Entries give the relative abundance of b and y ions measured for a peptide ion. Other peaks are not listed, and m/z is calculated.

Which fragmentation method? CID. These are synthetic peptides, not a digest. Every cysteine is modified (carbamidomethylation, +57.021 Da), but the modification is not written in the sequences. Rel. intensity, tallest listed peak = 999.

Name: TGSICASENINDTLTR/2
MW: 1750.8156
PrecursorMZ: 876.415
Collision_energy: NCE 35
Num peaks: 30
246.108 2 b3
276.167 51 y2
359.193 38 b4
389.251 93 y3
490.298 255 y4
519.223 45 b5
538.273 3 y9++
590.260 51 b6
605.325 230 y5
617.307 7 y11++
677.292 36 b7
697.322 203 y12++
719.368 849 y6
753.865 176 y13++
797.380 92 y14++
806.335 100 b8
825.891 28 y15++
832.452 269 y7
920.378 66 b9
946.495 668 y8
1033.462 301 b10
1075.538 422 y9
1147.505 89 b11
1162.570 999 y10
1233.607 679 y11
1262.532 186 b12
1363.579 59 b13
1393.638 660 y12
1476.663 68 b14
1577.711 56 b15

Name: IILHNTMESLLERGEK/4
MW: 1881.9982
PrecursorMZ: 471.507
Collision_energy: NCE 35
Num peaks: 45
147.113 2 y1
167.092 1 y3++
206.778 1 y5+++
227.175 63 b2
239.163 1 b4++
245.143 3 y4++
276.155 1 y2
282.168 1 y7+++
296.184 4 b5++
309.664 3 y5++
311.178 5 y8+++
333.177 6 y3
340.259 4 b3
346.708 9 b6++
354.193 1 y9+++
366.206 20 y6++
412.228 12 b7++
422.748 5 y7++
431.555 3 y11+++
466.264 19 y8++
469.570 1 y12+++
477.318 1 b4
489.278 4 y4
515.256 26 y13+++
517.617 3 b13+++
520.266 4 b9++
530.785 103 y9++
536.624 2 b14+++
552.951 999 y14+++
579.638 14 b15+++
590.645 264 y15+++
596.306 31 y10++
618.321 1 y5
633.350 3 b11++
646.829 6 y11++
692.409 9 b6
703.851 30 y12++
731.405 3 y6
772.380 8 y13++
804.432 1 b14++
823.449 3 b7
844.489 1 y7
952.492 1 b8
1060.563 1 y9
1152.608 1 b10

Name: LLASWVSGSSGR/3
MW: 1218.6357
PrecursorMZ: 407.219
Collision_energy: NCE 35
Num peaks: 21
160.090 6 y3++
175.119 171 y1
227.175 524 b2
232.117 108 y5++
232.140 108 y2
275.633 999 y6++
298.213 87 b3
319.172 68 y3
325.167 128 y7++
385.245 307 b4
418.206 61 y8++
461.723 158 y9++
463.226 567 y5
497.241 891 y10++
550.258 915 y6
571.324 311 b5
649.326 24 y7
670.392 597 b6
757.424 48 b7
814.446 8 b8
835.406 2 y8